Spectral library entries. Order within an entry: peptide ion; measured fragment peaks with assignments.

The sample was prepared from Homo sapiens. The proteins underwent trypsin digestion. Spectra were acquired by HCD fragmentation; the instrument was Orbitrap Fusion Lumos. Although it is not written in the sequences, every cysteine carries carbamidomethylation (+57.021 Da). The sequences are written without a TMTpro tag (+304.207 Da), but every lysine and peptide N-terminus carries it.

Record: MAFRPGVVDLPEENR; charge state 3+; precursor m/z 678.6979
115.087   4
120.081   8 [imm(F)]
155.082   5 [internal PG]
158.092   5 [y1-NH3]
175.119   25 [y1]
178.403   10
178.409   58
227.102   8 [internal PE]
230.170   6
272.135   13 [y2-NH3]
287.150   5
289.162   57 [y2]
322.654   4 [y5^2]
356.145   7 [internal PEE]
391.737   4
405.735   17 [b4^2]
418.204   19 [y3]
436.255   9 [b1]
451.320   10
468.245   5 [internal PGVVD]
507.293   13 [b2]
610.247   4
627.273   9 [y5-NH3]
639.354   60 [b9^2]
644.300   30 [y5]
654.360   7 [b3]
671.388   4
673.357   9
695.896   16 [b10^2]
696.397   20 [b10^2 13C]
740.359   7 [y6-NH3]
757.384   100 [y6]
793.436   18 [b4-NH3]
795.446   9
800.419   6
808.944   11 [b12^2]
809.445   19 [b12^2 13C]
859.969   7
872.411   14 [y7]
873.466   9 [b13^2]
873.966   19
901.957   7
903.461   8
928.463   8
928.963   15
930.976   13
936.475   7
936.975   42
937.474   94
939.480   72
939.982   91
947.509   10 [b6-NH3]
951.472   6
971.479   12 [y8]
1115.566   4
1116.564   12
1117.563   18
1120.573   11
1121.576   15
1122.579   19
1127.567   6 [y10]
1224.621   43 [y11]
1278.701   5
1590.800   4
Reliability: firm, 99%